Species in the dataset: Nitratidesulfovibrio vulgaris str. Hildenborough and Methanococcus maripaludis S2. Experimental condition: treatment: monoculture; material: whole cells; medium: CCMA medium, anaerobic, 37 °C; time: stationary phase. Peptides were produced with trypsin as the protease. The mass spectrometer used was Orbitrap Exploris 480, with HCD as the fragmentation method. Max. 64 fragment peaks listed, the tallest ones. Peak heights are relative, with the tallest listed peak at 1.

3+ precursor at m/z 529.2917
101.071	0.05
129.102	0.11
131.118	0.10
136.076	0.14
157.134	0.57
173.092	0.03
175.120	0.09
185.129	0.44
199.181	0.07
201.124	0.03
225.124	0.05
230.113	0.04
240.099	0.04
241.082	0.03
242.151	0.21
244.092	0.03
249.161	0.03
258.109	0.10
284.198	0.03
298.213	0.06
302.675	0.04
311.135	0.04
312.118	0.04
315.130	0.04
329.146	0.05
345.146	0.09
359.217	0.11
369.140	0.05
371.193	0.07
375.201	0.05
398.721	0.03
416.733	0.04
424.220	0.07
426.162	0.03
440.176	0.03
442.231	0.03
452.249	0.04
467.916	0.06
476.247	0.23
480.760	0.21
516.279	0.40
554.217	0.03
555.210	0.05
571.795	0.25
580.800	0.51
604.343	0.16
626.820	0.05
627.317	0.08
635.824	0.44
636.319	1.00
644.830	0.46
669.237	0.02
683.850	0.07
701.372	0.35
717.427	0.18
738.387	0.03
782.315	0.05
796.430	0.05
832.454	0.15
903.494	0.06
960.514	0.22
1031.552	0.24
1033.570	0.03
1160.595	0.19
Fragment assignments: 175.12: y1 +R | 375.20: y3 +AE | 476.25: y4 +T | 604.34: y5 +K | 302.68: y5++ | 717.43: y6 +L | 359.22: y6++ | 832.45: y7 +D | 416.73: y7++ | 903.49: y8 +A | 452.25: y8++ | 960.51: y9 +G | 480.76: y9++ | 1031.55: y10 +A | 516.28: y10++ | 1160.60: y11 +E | 580.80: y11++ | 644.83: y12++ +Q | 701.37: y13++ +I | 467.92: y13+++ | 185.13: b2 +AL | 298.21: b3 +I | 230.11: y4-NH3++ | 571.80: y11-H2O++ | 635.82: y12-H2O++ | 636.32: y12-NH3++ | 157.13: a2 | 173.09: int TA | 240.10: int QE-H2O | 242.15: int IQ | 244.09: int GAD | 258.11: int QE | 311.14: int QEA-H2O | 315.13: int AGAD | 329.15: int QEA | 371.19: int IQE | 442.23: int IQEA | 101.07: imm. Q
Rank 1: ALIQEAGADLKTAER - 0.99
Calculated monoisotopic mass: 1584.8471 Da
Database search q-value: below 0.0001
Protein: Anaerobic Ribonucleoside-triphosphate reductase (nrdD, Q6M0P2)
Organism: Methanococcus maripaludis
Measured neutral mass: 1584.853 Da
Order taken from the database: A1-L2, A13-E14